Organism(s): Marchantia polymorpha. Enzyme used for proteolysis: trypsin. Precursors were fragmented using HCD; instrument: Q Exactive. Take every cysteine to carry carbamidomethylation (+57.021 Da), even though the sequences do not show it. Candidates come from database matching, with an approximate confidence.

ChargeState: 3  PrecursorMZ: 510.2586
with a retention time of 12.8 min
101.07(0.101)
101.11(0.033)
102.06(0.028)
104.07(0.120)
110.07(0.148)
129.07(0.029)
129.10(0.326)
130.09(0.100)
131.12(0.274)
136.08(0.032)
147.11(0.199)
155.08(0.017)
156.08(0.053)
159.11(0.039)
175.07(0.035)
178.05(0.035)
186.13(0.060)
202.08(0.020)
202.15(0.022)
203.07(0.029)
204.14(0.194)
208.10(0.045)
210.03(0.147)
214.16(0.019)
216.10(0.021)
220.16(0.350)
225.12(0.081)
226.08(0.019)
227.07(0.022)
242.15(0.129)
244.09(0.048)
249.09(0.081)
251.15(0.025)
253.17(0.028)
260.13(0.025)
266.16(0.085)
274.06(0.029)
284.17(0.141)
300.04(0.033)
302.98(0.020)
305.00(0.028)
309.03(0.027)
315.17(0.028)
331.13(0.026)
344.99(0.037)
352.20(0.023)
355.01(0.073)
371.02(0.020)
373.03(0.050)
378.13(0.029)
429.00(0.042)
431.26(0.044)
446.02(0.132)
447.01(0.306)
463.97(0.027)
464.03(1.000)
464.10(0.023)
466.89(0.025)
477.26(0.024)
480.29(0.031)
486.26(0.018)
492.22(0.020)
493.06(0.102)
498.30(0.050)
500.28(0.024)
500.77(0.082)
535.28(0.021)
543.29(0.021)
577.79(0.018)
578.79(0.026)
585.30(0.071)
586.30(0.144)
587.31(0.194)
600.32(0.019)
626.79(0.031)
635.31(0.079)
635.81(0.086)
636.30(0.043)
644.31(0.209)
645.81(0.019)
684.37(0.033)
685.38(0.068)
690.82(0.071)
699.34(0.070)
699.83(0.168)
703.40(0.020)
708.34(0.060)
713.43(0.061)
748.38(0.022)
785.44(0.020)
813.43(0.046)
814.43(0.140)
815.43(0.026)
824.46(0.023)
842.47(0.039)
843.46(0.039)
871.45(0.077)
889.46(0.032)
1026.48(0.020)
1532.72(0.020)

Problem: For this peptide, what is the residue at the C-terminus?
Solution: K = lysine.

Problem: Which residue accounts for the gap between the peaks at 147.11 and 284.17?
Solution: The two peaks differ by 137.06; this matches histidine (H), residue mass 137.06.

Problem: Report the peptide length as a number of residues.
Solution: Its length is 13 residues.

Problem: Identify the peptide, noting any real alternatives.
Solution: LQDSNEESKTIHK
Probability: 99%

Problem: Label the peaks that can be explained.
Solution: y1-H2O (129.10) | y11++ (644.31) | y1 (147.11) | y12-NH3++ (699.83) | immonium H (110.07) | y2 (284.17) | b2 (242.15) | immonium Q (101.07) | y1-NH3 (130.09) | y11-NH3++ (635.81) | y2-H2O (266.16) | b2-NH3 (225.12) | y11-H2O++ (635.31) | y12-H2O++ (699.34) | y6 (713.43) | y12++ (708.34) | y4 (498.30) | y7 (842.47) | immonium K (101.11) | y4-H2O (480.29) | immonium E (102.06) | internal QDS (331.13) | y8-H2O++ (477.26) | internal TIH (352.20) | y7-H2O (824.46) | y9++ (543.29) | a2 (214.16) | y8++ (486.26) | y10-H2O++ (577.79)

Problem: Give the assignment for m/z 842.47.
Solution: Ion y7 is the peak at m/z 842.47: the last 7 residues (ESKTIHK), charge 1+.

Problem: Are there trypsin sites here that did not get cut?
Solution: Yes, 1; the enzyme did not cut after K9.

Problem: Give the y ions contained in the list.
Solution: y1, y2, y4, y6, y7, y8, y9, y11 and y12.

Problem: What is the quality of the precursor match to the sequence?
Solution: Using the theoretical m/z of 510.2582, one obtains an error of +0.7 ppm.